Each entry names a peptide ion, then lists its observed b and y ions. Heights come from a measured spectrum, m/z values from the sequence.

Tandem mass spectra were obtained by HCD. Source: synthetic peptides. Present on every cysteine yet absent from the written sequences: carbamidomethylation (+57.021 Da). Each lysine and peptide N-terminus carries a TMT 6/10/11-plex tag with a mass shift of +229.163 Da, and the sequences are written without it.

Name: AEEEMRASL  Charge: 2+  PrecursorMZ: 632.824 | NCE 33
mass_to_charge 132.102 I 9 id y1
mass_to_charge 219.134 I 24 id y2
mass_to_charge 301.207 I 21 id b1
mass_to_charge 430.250 I 24 id b2
mass_to_charge 488.242 I 55 id b6++
mass_to_charge 523.761 I 9 id b7++
mass_to_charge 559.292 I 30 id b3
mass_to_charge 567.277 I 18 id b8++
mass_to_charge 688.335 I 100 id b4
mass_to_charge 706.355 I 15 id y6
mass_to_charge 819.376 I 18 id b5
mass_to_charge 835.398 I 12 id y7
mass_to_charge 964.440 I 12 id y8

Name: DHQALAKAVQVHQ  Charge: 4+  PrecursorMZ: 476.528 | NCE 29
mass_to_charge 147.076 I 6 id y1
mass_to_charge 241.632 I 13 id b2++
mass_to_charge 284.135 I 26 id y2
mass_to_charge 305.661 I 100 id b3++
mass_to_charge 341.180 I 81 id b4++
mass_to_charge 345.197 I 36 id b1
mass_to_charge 383.204 I 5 id y3
mass_to_charge 397.722 I 15 id b5++
mass_to_charge 408.254 I 21 id y9+++
mass_to_charge 431.927 I 46 id b8+++
mass_to_charge 464.950 I 28 id b9+++
mass_to_charge 474.619 I 1 id y11+++
mass_to_charge 482.256 I 71 id b2
mass_to_charge 507.637 I 44 id b10+++
mass_to_charge 511.262 I 2 id y4
mass_to_charge 519.817 I 14 id y7++
mass_to_charge 540.659 I 12 id b11+++
mass_to_charge 555.335 I 36 id y8++
mass_to_charge 586.346 I 5 id b12+++
mass_to_charge 610.315 I 7 id b3
mass_to_charge 611.869 I 41 id b7++
mass_to_charge 647.396 I 39 id y10++
mass_to_charge 681.352 I 9 id b4
mass_to_charge 696.922 I 5 id b9++
mass_to_charge 711.425 I 2 id y11++
mass_to_charge 760.951 I 11 id b10++
mass_to_charge 810.485 I 4 id b11++

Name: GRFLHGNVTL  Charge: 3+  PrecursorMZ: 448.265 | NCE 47
mass_to_charge 132.102 I 81 id y1
mass_to_charge 222.150 I 97 id b2++
mass_to_charge 233.150 I 33 id y2
mass_to_charge 287.192 I 13 id b1
mass_to_charge 295.684 I 49 id b3++
mass_to_charge 352.226 I 97 id b4++
mass_to_charge 420.756 I 90 id b5++
mass_to_charge 443.293 I 26 id b2
mass_to_charge 449.266 I 100 id b6++
mass_to_charge 506.288 I 100 id b7++
mass_to_charge 590.361 I 17 id b3
mass_to_charge 703.445 I 21 id b4
mass_to_charge 897.526 I 3 id b6
mass_to_charge 1011.569 I 4 id b7

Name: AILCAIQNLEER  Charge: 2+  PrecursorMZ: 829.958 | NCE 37
mass_to_charge 175.119 I 54 id y1
mass_to_charge 301.207 I 100 id b1
mass_to_charge 304.162 I 53 id y2
mass_to_charge 414.291 I 77 id b2
mass_to_charge 433.204 I 6 id y3
mass_to_charge 527.375 I 41 id b3
mass_to_charge 546.288 I 8 id y4
mass_to_charge 660.331 I 8 id y5
mass_to_charge 687.406 I 34 id b4
mass_to_charge 758.443 I 60 id b5
mass_to_charge 788.390 I 14 id y6
mass_to_charge 871.527 I 44 id b6
mass_to_charge 901.474 I 13 id y7
mass_to_charge 972.511 I 22 id y8
mass_to_charge 999.586 I 18 id b7
mass_to_charge 1113.629 I 14 id b8
mass_to_charge 1132.542 I 40 id y9
mass_to_charge 1226.713 I 6 id b9
mass_to_charge 1245.626 I 48 id y10
mass_to_charge 1355.755 I 8 id b10
mass_to_charge 1358.710 I 30 id y11

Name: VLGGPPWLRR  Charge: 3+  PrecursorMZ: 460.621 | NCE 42
mass_to_charge 175.119 I 59 id y1
mass_to_charge 222.656 I 1 id y3++
mass_to_charge 329.239 I 44 id b1
mass_to_charge 331.220 I 4 id y2
mass_to_charge 364.222 I 6 id y5++
mass_to_charge 412.748 I 6 id y6++
mass_to_charge 441.259 I 3 id y7++
mass_to_charge 442.323 I 15 id b2
mass_to_charge 444.304 I 4 id y3
mass_to_charge 469.770 I 7 id y8++
mass_to_charge 499.344 I 44 id b3
mass_to_charge 526.312 I 12 id y9++
mass_to_charge 556.366 I 100 id b4
mass_to_charge 630.383 I 3 id y4
mass_to_charge 727.436 I 6 id y5
mass_to_charge 938.532 I 2 id y8
mass_to_charge 1051.616 I 1 id y9

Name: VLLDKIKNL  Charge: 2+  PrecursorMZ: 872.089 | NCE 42
mass_to_charge 329.239 I 100 id b1
mass_to_charge 442.323 I 67 id b2
mass_to_charge 537.376 I 26 id y5++
mass_to_charge 555.407 I 27 id b3
mass_to_charge 603.403 I 39 id y3
mass_to_charge 670.434 I 64 id b4
mass_to_charge 716.487 I 18 id y4
mass_to_charge 749.520 I 21 id b7++
mass_to_charge 806.542 I 18 id b8++
mass_to_charge 1027.692 I 29 id b5
mass_to_charge 1073.745 I 32 id y5
mass_to_charge 1140.776 I 11 id b6
mass_to_charge 1414.940 I 17 id y8